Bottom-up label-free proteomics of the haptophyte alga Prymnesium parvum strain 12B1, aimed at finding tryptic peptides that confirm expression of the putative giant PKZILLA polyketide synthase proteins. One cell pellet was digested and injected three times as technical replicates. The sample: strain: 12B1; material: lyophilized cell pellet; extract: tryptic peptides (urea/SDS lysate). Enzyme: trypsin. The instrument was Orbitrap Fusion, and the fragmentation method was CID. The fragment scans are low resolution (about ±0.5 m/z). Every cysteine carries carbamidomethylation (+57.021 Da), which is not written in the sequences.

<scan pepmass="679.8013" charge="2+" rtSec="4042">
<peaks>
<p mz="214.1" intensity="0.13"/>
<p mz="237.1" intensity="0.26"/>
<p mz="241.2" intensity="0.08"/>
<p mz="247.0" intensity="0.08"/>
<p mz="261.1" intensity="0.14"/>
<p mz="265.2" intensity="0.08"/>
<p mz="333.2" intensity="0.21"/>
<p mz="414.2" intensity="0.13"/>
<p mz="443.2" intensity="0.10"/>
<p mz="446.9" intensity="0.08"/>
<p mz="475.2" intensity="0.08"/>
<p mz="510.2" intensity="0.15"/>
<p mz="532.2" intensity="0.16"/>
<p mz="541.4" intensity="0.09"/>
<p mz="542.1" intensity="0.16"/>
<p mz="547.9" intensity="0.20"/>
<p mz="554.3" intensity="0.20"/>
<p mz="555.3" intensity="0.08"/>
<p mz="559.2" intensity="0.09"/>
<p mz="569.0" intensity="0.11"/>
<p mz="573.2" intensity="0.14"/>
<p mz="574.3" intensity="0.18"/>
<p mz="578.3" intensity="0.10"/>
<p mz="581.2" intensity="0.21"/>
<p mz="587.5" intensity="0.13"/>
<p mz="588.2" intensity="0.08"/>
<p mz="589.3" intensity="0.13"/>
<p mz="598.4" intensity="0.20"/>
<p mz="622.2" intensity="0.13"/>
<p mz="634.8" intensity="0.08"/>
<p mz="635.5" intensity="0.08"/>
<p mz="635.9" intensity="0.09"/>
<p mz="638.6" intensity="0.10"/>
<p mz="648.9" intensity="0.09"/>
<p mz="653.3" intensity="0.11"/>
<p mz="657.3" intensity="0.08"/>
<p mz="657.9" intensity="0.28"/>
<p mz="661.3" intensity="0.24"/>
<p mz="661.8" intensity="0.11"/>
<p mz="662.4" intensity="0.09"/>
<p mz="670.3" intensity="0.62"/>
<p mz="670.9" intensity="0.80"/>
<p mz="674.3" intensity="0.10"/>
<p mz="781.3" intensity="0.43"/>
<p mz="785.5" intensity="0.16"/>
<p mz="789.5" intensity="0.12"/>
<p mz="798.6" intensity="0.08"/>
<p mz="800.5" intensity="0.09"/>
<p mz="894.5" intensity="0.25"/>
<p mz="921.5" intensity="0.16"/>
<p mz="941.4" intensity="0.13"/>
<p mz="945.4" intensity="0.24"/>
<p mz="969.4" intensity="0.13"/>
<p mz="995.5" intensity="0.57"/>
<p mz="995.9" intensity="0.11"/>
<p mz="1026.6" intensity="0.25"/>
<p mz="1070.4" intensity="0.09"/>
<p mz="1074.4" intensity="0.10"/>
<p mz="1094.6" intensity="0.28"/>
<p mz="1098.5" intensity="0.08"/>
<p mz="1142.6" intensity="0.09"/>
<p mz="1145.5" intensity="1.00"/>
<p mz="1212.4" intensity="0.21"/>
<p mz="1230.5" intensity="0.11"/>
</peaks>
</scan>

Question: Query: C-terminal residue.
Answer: Lysine, symbol K.

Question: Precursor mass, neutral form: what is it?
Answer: It is 1357.588 Da, since (m/z − 1.00728) × 2 gives that value.

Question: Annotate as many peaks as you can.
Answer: 261.1 is y3 +GGK; 785.5 is y7; 945.4 is y8 +C; 1074.4 is y9 +E; 1145.5 is y10 +A; 214.1 is b2 +NV; 414.2 is b4 +AE; 574.3 is b5 +C; 1098.5 is b9; 1212.4 is b11 +GG; 1070.4 is a9; 670.9 is p-H2O^2

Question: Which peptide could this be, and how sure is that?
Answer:
* NVAECYDFVGGK, 0.99